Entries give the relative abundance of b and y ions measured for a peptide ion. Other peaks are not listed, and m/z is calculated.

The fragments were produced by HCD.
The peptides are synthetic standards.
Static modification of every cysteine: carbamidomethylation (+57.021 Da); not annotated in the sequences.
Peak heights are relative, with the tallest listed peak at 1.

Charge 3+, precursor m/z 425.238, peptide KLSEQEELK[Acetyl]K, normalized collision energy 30
147.113;0.430 (y1)
215.655;0.060 (y3^2)
242.186;0.330 (b2)
317.218;1.000 (y2)
329.218;0.170 (b3)
430.302;0.790 (y3)
458.261;0.290 (b4)
559.345;0.640 (y4)
586.320;0.200 (b5)
688.388;0.360 (y5)
715.362;0.160 (b6)

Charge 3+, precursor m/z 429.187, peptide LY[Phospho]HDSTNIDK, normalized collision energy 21
147.113;0.490 (y1)
247.594;0.080 (b3^2)
262.140;0.370 (y2)
305.107;0.490 (b4^2)
339.177;0.060 (y6^2)
348.623;0.480 (b5^2)
375.224;0.350 (y3)
399.147;0.150 (b6^2)
456.168;0.080 (b7^2)
489.267;0.640 (y4)
494.180;0.200 (b3)
512.710;0.070 (b8^2)
570.224;0.310 (b9^2)
586.735;1.000 (y9^2)
590.314;0.480 (y5)
609.207;0.090 (b4)
677.346;0.270 (y6)
696.239;0.160 (b5)
797.287;0.080 (b6)
911.329;0.240 (b7)

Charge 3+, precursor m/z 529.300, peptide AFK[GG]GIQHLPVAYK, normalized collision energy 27
147.113;0.130 (y1)
219.113;0.130 (b2)
289.171;0.050 (y5^2)
310.176;0.110 (y2)
345.713;0.020 (y6^2)
381.213;0.100 (y3)
414.242;0.100 (y7^2)
448.741;0.230 (b7^2)
461.251;0.220 (b3)
478.272;0.040 (y8^2)
480.282;0.030 (y4)
505.283;0.130 (b8^2)
518.272;0.020 (b4)
534.814;0.030 (y9^2)
553.809;0.020 (b9^2)
563.324;0.640 (y10^2)
577.334;0.860 (y5)
603.343;0.040 (b10^2)
631.356;0.050 (b5)
638.862;0.080 (b11^2)
684.393;1.000 (y11^2)
690.419;0.190 (y6)
720.393;0.030 (b12^2)
757.928;0.170 (y12^2)
759.415;0.080 (b6)
827.477;0.140 (y7)
896.474;0.060 (b7)
955.536;0.030 (y8)
1009.558;0.030 (b8)
1125.641;0.030 (y10)

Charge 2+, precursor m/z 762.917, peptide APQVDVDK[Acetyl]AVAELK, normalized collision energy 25
147.113;0.070 (y1)
169.097;0.100 (b2)
260.197;0.150 (y2)
297.156;0.180 (b3)
389.239;0.090 (y3)
396.224;0.270 (b4)
460.277;0.210 (y4)
483.748;0.020 (b9^2)
511.251;0.150 (b5)
533.282;0.040 (b10^2)
559.345;0.080 (y5)
568.801;0.030 (b11^2)
610.320;0.090 (b6)
630.382;0.120 (y6)
633.322;0.020 (b12^2)
678.872;0.160 (y12^2)
725.346;0.070 (b7)
727.398;1.000 (y13^2)
800.488;0.130 (y7)
895.452;0.050 (b8)
915.515;0.270 (y8)
966.489;0.060 (b9)
1014.583;0.180 (y9)
1065.557;0.100 (b10)
1129.610;0.570 (y10)
1136.595;0.040 (b11)
1228.678;0.380 (y11)
1265.637;0.080 (b12)
1356.737;0.160 (y12)
1378.721;0.030 (b13)

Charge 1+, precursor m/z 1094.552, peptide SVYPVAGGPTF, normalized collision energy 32
187.108;0.060 (b2)
267.134;0.060 (y2)
350.171;0.160 (b3)
364.187;0.410 (y3)
421.208;0.200 (y4)
447.224;0.130 (b4)
478.230;0.120 (y5)
546.292;0.060 (b5)
549.267;0.390 (y6)
617.329;0.070 (b6)
648.335;0.040 (y7)
674.351;0.040 (b7)
731.372;0.090 (b8)
745.388;1.000 (y8)
908.451;0.280 (y9)

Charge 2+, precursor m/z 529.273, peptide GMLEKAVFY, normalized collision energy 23
182.081;1.000 (y1)
189.069;0.320 (b2)
302.153;0.120 (b3)
329.150;0.670 (y2)
365.202;0.020 (b7^2)
431.196;0.070 (b4)
435.242;0.460 (y7^2)
438.736;0.050 (b8^2)
499.255;0.010 (y4)
500.762;0.030 (y8^2)
559.291;0.030 (b5)
627.350;0.160 (y5)
630.328;0.090 (b6)
729.396;0.710 (b7)
756.393;0.410 (y6)
869.477;0.640 (y7)
876.465;0.860 (b8)

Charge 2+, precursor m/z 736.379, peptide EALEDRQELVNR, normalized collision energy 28
175.119;0.250 (y1)
201.087;0.125 (b2)
289.162;0.094 (y2)
314.171;0.031 (b3)
388.230;0.094 (y3)
457.762;1.000 (y7^2)
501.314;0.250 (y4)
515.275;0.500 (y8^2)
579.797;0.031 (y9^2)
630.357;0.062 (y5)
636.339;0.031 (y10^2)
671.857;0.656 (y11^2)
714.342;0.062 (b6)
758.416;0.156 (y6)
971.443;0.250 (b8)
1084.527;0.125 (b9)
1183.595;0.156 (b10)
1297.638;0.188 (b11)

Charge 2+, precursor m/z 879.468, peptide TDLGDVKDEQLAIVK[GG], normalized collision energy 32
217.082;0.120 (b2)
261.156;1.000 (y1)
330.166;0.040 (b3)
360.224;0.920 (y2)
387.187;0.020 (b4)
473.308;0.130 (y3)
487.227;0.020 (b9^2)
502.214;0.100 (b5)
544.345;0.030 (y4)
551.257;0.080 (b10^2)
601.283;0.100 (b6)
607.799;0.070 (b11^2)
643.317;0.040 (b12^2)
729.378;0.040 (b7)
844.405;0.080 (b8)
973.447;0.070 (b9)
1029.557;0.020 (y8)
1101.506;0.170 (b10)
1157.652;0.030 (y9)
1214.590;0.060 (b11)
1256.721;0.020 (y10)
1285.627;0.200 (b12)
1371.748;0.020 (y11)
1398.711;0.090 (b13)
1497.780;0.030 (b14)

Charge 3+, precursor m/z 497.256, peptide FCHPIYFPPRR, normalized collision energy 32
175.119;0.150 (y1)
263.166;0.050 (y4^2)
308.106;0.050 (b2)
336.701;0.010 (y5^2)
418.232;0.050 (y6^2)
428.273;0.020 (y3)
445.165;0.070 (b3)
474.774;0.070 (y7^2)
523.301;1.000 (y8^2)
525.326;0.120 (y4)
591.830;0.200 (y9^2)
671.846;0.100 (y10^2)
835.457;0.060 (y6)
948.541;0.030 (y7)
1045.594;0.040 (y8)

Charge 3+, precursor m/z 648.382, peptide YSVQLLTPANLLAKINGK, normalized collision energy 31
147.113;0.030 (y1)
204.134;0.060 (y2)
251.103;0.250 (b2)
318.177;0.110 (y3)
350.171;0.020 (b3)
372.242;0.020 (y7^2)
431.261;0.080 (y4)
478.230;0.100 (b4)
485.806;0.040 (y9^2)
521.324;0.040 (y10^2)
559.356;0.100 (y5)
569.851;1.000 (y11^2)
591.314;0.050 (b5)
620.375;0.540 (y12^2)
630.393;0.210 (y6)
676.917;0.250 (y13^2)
704.398;0.020 (b6)
733.459;0.230 (y14^2)
743.477;0.190 (y7)
797.488;0.090 (y15^2)
805.445;0.020 (b7)
847.022;0.020 (y16^2)
856.561;0.050 (y8)
890.538;0.020 (y17^2)
970.604;0.090 (y9)
1041.641;0.050 (y10)
1138.694;0.370 (y11)
1239.742;0.100 (y12)
1352.826;0.030 (y13)
1465.910;0.010 (y14)

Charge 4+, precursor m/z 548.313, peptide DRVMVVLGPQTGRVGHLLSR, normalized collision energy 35
175.119;0.140 (y1)
262.151;0.030 (y2)
272.135;0.010 (b2)
301.160;0.030 (b5^2)
313.193;0.020 (y5^2)
350.694;0.030 (b6^2)
371.204;0.040 (b3)
375.235;0.080 (y3)
407.236;0.010 (b7^2)
440.921;0.480 (y12^3)
459.928;0.240 (y13^3)
488.319;0.050 (y4)
497.623;0.040 (y14^3)
497.799;0.110 (y9^2)
502.244;0.160 (b4)
548.323;0.580 (y10^2)
568.310;0.010 (b16^3)
601.313;0.510 (b5)
612.352;0.300 (y11^2)
625.378;0.020 (y5)
627.337;0.040 (b12^2)
660.878;0.640 (y12^2)
682.399;0.030 (y6)
689.389;1.000 (y13^2)
700.381;0.580 (b6)
745.931;0.380 (y14^2)
781.468;0.010 (y7)
783.433;0.040 (b15^2)
795.465;0.050 (y15^2)
813.465;0.110 (b7)
851.962;0.020 (b16^2)
870.487;0.110 (b8)

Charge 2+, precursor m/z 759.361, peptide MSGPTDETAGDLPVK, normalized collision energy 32
147.113;0.270 (y1)
219.080;0.110 (b2)
246.181;0.100 (y2)
276.101;0.050 (b3)
343.234;1.000 (y3)
456.318;0.560 (y4)
571.345;0.070 (y5)
589.229;0.060 (b6)
621.814;0.580 (y12^2)
628.366;0.400 (y6)
650.325;0.210 (y13^2)
693.841;0.030 (y14^2)
699.404;0.500 (y7)
800.451;0.760 (y8)
929.494;0.460 (y9)
1044.521;0.630 (y10)
1062.404;0.060 (b11)
1145.568;0.520 (y11)
1242.621;0.160 (y12)
1299.643;0.240 (y13)
1386.675;0.170 (y14)